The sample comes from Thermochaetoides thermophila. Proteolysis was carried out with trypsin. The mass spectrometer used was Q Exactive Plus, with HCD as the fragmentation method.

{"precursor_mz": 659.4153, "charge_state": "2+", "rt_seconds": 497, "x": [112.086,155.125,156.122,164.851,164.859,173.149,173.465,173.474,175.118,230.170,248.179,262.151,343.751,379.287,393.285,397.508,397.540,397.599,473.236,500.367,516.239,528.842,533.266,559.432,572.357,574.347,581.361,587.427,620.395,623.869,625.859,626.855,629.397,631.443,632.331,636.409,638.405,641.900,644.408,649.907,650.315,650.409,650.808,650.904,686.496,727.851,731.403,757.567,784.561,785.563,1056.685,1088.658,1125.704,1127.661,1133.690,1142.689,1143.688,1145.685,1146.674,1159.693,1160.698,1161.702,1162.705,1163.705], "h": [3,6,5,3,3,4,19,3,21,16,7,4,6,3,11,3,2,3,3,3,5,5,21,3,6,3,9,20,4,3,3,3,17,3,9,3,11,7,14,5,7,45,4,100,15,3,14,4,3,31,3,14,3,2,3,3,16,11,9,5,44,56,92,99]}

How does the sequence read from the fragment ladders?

Precursor at m/z 659.4153 and 2+, hence neutral mass 1316.816 Da.

The y ions, taken from the C-terminus, build up from water plus a proton (19.018):
y1 175.118: +156.100 = R
y2 262.151: +87.033 = S
y? 533.266: +271.115 = a gap that may be D + R (this step gives no order)
y? 632.331: +99.065 = V
y? 731.403: +99.072 = V
From the final y ion to the whole peptide (MH+): 586.42 = K(+229.16) with the terminal +229.16

From a start of one proton (1.007), the b ions read from the N-terminal end:
b1 587.427: +586.420 = K(+229.16) with the terminal +229.16
b2 686.496: +99.069 = V
b3 785.563: +99.067 = V
b? 1056.685: +271.122 = a gap that may be D + R (this step gives no order)
End of the b ladder to MH+ - H2O: 243.13 = a gap that may be R + S (this step gives no order)

Sequence with mass gaps: (tmt)-K(tmt)VV<271.122>SR.

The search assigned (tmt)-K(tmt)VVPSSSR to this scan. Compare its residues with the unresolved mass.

Gap 271.122 -> PSS (271.117)
The peptide's calculated mass is 1316.818 Da.

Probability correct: 95%
Annotation:
y1: 175.118
y2: 262.151
y5: 533.266
y6: 632.331
y7: 731.403
b1: 587.427
b2: 686.496
b3: 785.563
b6: 1056.685
b6^2: 528.842
b7^2: 572.357
y5-NH3: 516.239
b7-H2O: 1125.704
a1: 559.432
a3: 757.567
precursor-H2O^2: 650.409
precursor-NH3^2: 650.904
R-NH3 immonium: 112.086
cleaved tag: 230.170